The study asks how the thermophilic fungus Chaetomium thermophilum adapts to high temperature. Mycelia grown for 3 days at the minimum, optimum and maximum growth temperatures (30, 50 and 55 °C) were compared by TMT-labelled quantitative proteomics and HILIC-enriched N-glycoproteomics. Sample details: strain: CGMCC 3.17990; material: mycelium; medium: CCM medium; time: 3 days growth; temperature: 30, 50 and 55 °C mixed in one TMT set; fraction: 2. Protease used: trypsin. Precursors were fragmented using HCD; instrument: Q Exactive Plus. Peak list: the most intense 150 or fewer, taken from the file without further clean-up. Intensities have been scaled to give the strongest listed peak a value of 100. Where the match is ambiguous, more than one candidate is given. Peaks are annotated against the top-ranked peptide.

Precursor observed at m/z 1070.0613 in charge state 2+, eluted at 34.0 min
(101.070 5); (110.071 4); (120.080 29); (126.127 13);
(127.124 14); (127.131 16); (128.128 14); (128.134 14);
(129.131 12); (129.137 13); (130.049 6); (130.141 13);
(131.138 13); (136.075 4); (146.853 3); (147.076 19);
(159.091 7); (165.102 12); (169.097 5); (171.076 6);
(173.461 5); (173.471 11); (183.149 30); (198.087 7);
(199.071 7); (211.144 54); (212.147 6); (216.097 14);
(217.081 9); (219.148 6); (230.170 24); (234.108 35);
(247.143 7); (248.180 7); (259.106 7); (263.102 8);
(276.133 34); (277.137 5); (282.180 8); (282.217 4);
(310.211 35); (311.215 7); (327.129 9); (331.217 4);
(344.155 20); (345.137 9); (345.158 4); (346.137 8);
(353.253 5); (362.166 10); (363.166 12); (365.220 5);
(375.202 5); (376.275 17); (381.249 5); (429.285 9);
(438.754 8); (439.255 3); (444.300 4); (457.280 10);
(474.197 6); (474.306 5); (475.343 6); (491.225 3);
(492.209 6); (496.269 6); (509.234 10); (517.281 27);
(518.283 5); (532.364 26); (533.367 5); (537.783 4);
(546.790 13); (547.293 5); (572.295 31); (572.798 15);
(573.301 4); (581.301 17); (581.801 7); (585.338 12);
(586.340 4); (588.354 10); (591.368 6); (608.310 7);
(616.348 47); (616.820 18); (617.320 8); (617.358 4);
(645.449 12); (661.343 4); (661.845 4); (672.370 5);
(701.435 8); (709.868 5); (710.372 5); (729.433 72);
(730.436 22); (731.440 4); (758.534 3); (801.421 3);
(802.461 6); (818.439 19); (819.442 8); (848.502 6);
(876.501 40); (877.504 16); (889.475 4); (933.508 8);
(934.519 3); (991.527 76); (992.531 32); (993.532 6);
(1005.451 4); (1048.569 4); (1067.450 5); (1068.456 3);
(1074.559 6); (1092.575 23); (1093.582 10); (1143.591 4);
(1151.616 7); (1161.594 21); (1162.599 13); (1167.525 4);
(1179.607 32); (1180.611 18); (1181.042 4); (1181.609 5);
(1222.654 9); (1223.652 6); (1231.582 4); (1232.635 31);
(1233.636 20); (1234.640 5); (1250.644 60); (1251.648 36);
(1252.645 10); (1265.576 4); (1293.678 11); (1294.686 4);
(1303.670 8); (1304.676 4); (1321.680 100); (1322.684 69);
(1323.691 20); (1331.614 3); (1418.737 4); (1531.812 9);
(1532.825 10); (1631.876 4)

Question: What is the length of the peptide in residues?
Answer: A total of 18 residues.

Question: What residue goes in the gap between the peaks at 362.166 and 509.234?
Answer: Gap of 147.068 observed, consistent with residue mass 147.068 for phenylalanine (F).

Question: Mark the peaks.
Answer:
ion	m/z
Imm-Q	101.070
Imm-F	120.080
tag reporter	126.127
tag reporter	127.124
tag reporter	127.131
tag reporter	128.128
tag reporter	128.134
tag reporter	129.131
tag reporter	129.137
tag reporter	130.141
tag reporter	131.138
y1	147.076
internal AP	169.097
internal PL-CO	183.149
internal PL	211.144
internal PL iso1	212.147
y2-H2O	216.097
y2-NH3	217.081
internal VF-CO	219.148
cleaved tag	230.170
y2	234.108
internal VF	247.143
internal FD	263.102
internal FQ	276.133
internal FQ iso1	277.137
internal APL	282.180
internal PLV	310.211
internal PLV iso1	311.215
b1	331.217
y3-H2O	344.155
y3-NH3	345.137
internal FQS-H2O	345.158
y3	362.166
internal FQS	363.166
internal VFQ	375.202
internal APLV	381.249
internal PLVF	457.280
y4-H2O	491.225
y4-NH3	492.209
y4	509.234
b3	517.281
b3 iso1	518.283
internal PLVFQ	585.338
internal PLVFQ iso1	586.340
a4	588.354
b4	616.348
internal PLVFQS	672.370
a5	701.435
b5	729.433
b5 iso1	730.436
b5 iso2	731.440
y7	818.439
y7 iso1	819.442
a6	848.502
b6	876.501
b6 iso1	877.504
y8	889.475
b7	991.527
b7 iso1	992.531
b7 iso2	993.532
b8-H2O	1074.559
b8	1092.575
b8 iso1	1093.582
a9	1151.616
b9-H2O	1161.594
b9-H2O iso1	1162.599
b9	1179.607
b9 iso1	1180.611
b9 iso2	1181.609
a10	1222.654
a10 iso1	1223.652
b10-H2O	1232.635
b10-H2O iso1	1233.636
b10-H2O iso2	1234.640
b10	1250.644
b10 iso1	1251.648
b10 iso2	1252.645
a11	1293.678
a11 iso1	1294.686
b11-H2O	1303.670
b11-H2O iso1	1304.676
b11	1321.680
b11 iso1	1322.684
b11 iso2	1323.691
b12	1418.737
b13	1531.812
b13 iso1	1532.825

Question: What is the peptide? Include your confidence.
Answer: (tmt)-TGEVLFDTSAAPLVFQSQ
Match probability: 99%